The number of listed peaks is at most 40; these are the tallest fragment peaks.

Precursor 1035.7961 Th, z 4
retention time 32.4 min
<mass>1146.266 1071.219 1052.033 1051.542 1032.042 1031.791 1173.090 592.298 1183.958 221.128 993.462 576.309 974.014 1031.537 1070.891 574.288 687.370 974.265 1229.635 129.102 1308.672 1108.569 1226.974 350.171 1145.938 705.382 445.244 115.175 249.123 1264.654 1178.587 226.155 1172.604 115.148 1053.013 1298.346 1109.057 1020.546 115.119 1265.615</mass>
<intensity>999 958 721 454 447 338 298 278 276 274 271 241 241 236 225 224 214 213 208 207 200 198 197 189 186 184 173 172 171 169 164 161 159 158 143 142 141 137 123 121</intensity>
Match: TFTLELPKPPSGEKSAIELPSKSTYIFGKNSTDSNISR
Confidence: 0.90
Modifications: none; Molecular formula: C184H295N47O61; Monoisotopic mass: 4139.1427 Da; Matched intensity: 43%; Cleavages seen: 11 of 37; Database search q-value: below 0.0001; Species: Akkermansia muciniphila
Peaks accounted for: 1051.542 [y19 2+] | 1032.042 [precursor-NH3 4+ 13C2] | 1031.791 [precursor-NH3 4+ 13C] | 592.298 [b5] | 221.128 [a2] | 993.462 [y9] | 576.309 [y5] | 1031.537 [precursor-NH3 4+] | 1070.891 [y30 3+] | 574.288 [b5-H2O] | 687.370 [b6-H2O] | 350.171 [b3] | 1145.938 [y32 3+] | 705.382 [b6] | 445.244 [b4-H2O] | 249.123 [b2] | 1264.654 [y23 2+] | 1178.587 [y11] | 1172.604 [y21 2+]

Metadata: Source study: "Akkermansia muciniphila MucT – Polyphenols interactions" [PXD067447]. In terms of species, the sample is from Akkermansia muciniphila ATCC BAA-835. Sample conditions: strain: MucT (ATCC BAA-835); material: cells; medium: basal medium; treatment: vehicle control; time: 21 h. The peptides result from digestion with trypsin. Fragmentation: HCD; instrument: Orbitrap Exploris 480.